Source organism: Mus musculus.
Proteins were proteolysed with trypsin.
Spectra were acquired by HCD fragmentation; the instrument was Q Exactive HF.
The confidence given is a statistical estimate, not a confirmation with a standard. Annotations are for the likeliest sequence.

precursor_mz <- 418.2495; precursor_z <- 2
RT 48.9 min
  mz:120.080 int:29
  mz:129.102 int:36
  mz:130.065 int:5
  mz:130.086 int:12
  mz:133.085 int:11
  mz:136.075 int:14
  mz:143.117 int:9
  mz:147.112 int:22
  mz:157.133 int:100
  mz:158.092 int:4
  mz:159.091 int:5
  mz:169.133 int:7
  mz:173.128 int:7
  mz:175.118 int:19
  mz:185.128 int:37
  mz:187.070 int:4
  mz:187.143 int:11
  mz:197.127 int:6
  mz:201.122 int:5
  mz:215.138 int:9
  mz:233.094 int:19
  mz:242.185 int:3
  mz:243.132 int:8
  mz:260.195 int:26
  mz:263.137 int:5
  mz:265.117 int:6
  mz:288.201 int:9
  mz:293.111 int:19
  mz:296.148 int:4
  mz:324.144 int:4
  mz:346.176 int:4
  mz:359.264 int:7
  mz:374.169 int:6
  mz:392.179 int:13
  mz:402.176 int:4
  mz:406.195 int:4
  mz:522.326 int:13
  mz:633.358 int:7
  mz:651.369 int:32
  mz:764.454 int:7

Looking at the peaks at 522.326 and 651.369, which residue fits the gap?
With a residue mass of 129.043, glutamate (E) matches the gap of 129.043.

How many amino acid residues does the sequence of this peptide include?
A total of 7 residues.

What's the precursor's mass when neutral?
The calculation (m/z − 1.00728) × 2 returns 834.484 Da.

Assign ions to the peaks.
147.11 -> y1, 260.20 -> y2, 359.26 -> y3, 522.33 -> y4, 651.37 -> y5, 764.45 -> y6, 185.13 -> b2, 129.10 -> y1-H2O, 130.09 -> y1-NH3, 242.19 -> y2-H2O, 633.36 -> y5-H2O, 157.13 -> a2, 215.14 -> int(LE-CO), 243.13 -> int(LE), 263.14 -> int(YV), 265.12 -> int(EY-CO), 293.11 -> int(EY), 374.17 -> int(EYV-H2O), 392.18 -> int(EYV), 406.20 -> int(LEY), 136.08 -> immonium Y

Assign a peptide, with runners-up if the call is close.
ALEYVLK, 99%

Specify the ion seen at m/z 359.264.
m/z 359.264 = y3; the last 3 residues (VLK), charge 1+.

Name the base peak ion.
m/z 157.133 is due to a2, that is, the first 2 residues (AL), charge 1+, minus CO.

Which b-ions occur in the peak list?
b2.

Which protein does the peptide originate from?
Collagen alpha-3(VI) chain (Col6a3, E9PWQ3), residues 1312 to 1318.